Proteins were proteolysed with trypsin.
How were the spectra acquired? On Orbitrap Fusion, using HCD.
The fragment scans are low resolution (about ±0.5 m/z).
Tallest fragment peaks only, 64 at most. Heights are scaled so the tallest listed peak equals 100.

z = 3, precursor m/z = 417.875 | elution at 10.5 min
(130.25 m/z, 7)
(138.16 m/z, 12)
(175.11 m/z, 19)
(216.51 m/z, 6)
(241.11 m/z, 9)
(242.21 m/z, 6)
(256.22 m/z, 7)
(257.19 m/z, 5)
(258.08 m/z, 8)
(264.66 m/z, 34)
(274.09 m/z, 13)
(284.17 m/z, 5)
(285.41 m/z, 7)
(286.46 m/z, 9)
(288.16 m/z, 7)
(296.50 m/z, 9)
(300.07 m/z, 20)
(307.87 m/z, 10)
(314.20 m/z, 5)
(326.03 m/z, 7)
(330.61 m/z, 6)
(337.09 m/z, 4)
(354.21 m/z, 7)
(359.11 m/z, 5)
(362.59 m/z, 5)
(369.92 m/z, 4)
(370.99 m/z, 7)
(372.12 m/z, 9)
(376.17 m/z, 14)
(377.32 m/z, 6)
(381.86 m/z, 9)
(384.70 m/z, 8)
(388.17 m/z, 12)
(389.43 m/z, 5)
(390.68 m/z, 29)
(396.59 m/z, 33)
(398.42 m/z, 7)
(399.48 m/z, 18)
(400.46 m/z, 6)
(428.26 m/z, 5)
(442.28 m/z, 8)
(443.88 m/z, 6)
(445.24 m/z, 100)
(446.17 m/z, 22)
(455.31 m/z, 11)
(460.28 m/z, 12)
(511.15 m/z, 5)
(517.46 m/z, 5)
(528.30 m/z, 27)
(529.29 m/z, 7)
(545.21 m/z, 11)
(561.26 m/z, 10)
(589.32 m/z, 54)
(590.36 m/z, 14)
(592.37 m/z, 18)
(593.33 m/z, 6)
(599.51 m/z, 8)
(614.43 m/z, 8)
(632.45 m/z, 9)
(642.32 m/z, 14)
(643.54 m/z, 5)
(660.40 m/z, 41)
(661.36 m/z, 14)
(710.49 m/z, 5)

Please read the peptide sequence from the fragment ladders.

The uncharged mass of the precursor at m/z 417.875 (3+) is 1250.603 Da.

Take water plus a proton (19.018) as the start and read the y series from the C-terminus:
y1 175.11: +156.09 = R
y2 274.09: +98.98 = V
y3 388.17: +114.08 = N
y4 445.24: +57.07 = G
y5 592.37: +147.13 = a mass that would fit F, or M(+15.99)
Remaining mass between the last y ion and MH+: 659.24 = a gap of unknown composition

b-ion ladder, read starting at the N-terminus, from a single proton (1.007):
b2 258.08: +257.07 = a gap that could be A + W, or C(+57.02) + P, or E + K/Q, or R + T
b3 359.11: +101.03 = T
b4 460.28: +101.17 = T
b5 589.32: +129.04 = E
b6 660.40: +71.08 = A

These steps get as far as [257.07 Da]TTEA[147.13 Da]GNVR, leaving the gaps open.

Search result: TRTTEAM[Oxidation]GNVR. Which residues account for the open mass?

257.07 = TR (calculated 257.149)
147.13 = M[Oxidation] (calculated 147.035)
The peptide's calculated mass is 1250.604 Da.

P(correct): 0.99
Annotated peaks: {"445.24": "y4", "589.32": "b5", "660.40": "b6", "396.59": "y7 2+", "446.17": "y4 iso1", "175.11": "y1", "592.37": "y5", "590.36": "b5 iso1", "661.36": "b6 iso1", "642.32": "b6-H2O", "274.09": "y2", "388.17": "y3", "460.28": "b4", "241.11": "b2-NH3", "442.28": "b4-H2O", "258.08": "b2", "256.22": "y2-H2O", "593.33": "y5 iso1", "359.11": "b3", "428.26": "y4-NH3"}